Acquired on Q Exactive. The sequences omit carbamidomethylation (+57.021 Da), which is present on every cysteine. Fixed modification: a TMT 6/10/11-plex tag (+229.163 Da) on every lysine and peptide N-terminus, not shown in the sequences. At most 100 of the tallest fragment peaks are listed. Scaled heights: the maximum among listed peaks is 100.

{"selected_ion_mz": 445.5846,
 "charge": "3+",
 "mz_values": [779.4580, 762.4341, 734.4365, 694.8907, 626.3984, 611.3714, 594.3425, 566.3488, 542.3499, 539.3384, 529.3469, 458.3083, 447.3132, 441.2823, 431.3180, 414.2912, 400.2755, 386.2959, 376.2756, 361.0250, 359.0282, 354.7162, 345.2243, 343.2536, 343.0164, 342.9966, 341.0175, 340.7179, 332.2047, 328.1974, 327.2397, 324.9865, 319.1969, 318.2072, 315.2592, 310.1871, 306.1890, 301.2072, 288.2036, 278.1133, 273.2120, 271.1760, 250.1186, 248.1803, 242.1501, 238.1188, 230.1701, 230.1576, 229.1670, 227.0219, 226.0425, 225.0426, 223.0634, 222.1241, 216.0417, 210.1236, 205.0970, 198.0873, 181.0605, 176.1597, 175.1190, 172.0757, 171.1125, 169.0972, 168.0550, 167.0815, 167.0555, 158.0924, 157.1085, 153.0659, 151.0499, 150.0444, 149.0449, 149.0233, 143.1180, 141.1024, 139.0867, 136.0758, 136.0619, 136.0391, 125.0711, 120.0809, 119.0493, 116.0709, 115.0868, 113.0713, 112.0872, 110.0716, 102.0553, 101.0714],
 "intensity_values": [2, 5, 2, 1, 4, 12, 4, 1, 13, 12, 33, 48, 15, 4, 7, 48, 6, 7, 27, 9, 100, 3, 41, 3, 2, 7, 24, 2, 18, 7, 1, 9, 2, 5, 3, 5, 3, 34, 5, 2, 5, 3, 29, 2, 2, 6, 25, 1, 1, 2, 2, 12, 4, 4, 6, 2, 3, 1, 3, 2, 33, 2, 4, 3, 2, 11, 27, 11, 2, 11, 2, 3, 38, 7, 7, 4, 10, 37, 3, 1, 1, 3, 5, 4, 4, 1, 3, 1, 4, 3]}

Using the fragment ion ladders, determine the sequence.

Precursor m/z 445.5846, charge 3+, neutral mass 1333.732 Da.

Starting from water plus a proton (19.018), the y series reads from the C-terminus:
y1 175.1190: +156.1012 = R
y2 288.2036: +113.0846 = L/I
y3 345.2243: +57.0207 = G
y4 458.3083: +113.0840 = L/I
y5 529.3469: +71.0386 = A
y6 626.3984: +97.0515 = P
Remainder from the last y ion to MH+: 708.34 = an unread stretch

b ladder (N-terminus first), start = proton (1.007):
b1 301.2072: +300.1999 = A with the terminal +229.16
b2 414.2912: +113.0840 = L/I
b3 542.3499: +128.0587 = Q

Joining the ladders at b 542.3499 and y 626.3984: 167.00 = S(+79.97)

Matched peptide: ALQS(+79.97)PALGLR. Calculated mass: 1333.732 Da. The mass differences alone cannot distinguish L from I.

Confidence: near certain
Explained peaks: 101.07 imm(Q) | 112.09 imm(R-NH3) | 157.11 y1-H2O | 158.09 y1-NH3 | 175.12 y1 | 230.17 cleaved tag | 242.15 int. ALG | 271.18 y2-NH3 | 273.21 a1 | 288.20 y2 | 301.21 b1 | 328.20 y3-NH3 | 345.22 y3 | 386.30 a2 | 414.29 b2 | 441.28 y4-NH3 | 458.31 y4 | 529.35 y5 | 542.35 b3 | 611.37 b4-H3PO4 | 626.40 y6 | 779.46 b6-H3PO4